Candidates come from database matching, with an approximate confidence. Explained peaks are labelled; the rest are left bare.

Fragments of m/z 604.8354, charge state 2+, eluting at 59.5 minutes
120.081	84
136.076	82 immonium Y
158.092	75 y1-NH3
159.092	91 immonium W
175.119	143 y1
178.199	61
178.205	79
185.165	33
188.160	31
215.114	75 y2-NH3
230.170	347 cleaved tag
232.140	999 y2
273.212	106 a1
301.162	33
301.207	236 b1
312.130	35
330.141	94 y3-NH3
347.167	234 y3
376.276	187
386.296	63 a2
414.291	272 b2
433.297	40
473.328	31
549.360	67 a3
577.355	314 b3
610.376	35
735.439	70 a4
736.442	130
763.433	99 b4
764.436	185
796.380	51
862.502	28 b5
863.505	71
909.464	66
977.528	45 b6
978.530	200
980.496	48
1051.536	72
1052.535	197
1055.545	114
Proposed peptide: (tmt)-ALYWVN(deam)GR
Confidence: almost certain
PTMs: a TMT 6/10/11-plex tag on the N-terminus and deamidation on N6 | Monoisotopic mass: 1207.6552 Da | Mass error: +0.8 ppm | Explained intensity: 66% | Bond coverage: 7 of 7 | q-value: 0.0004

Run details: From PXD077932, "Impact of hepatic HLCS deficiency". Sample organism: Mus musculus. Sample details: run type: fraction series; material: liver; genotype: Hlcs floxed; time: 24 h fasted; tmt mix: eGFP-injected control and iCre-injected Hlcs liver knockout; fraction: 8. For digestion, trypsin was used. The instrument was Orbitrap Fusion Lumos, and the fragmentation method was HCD.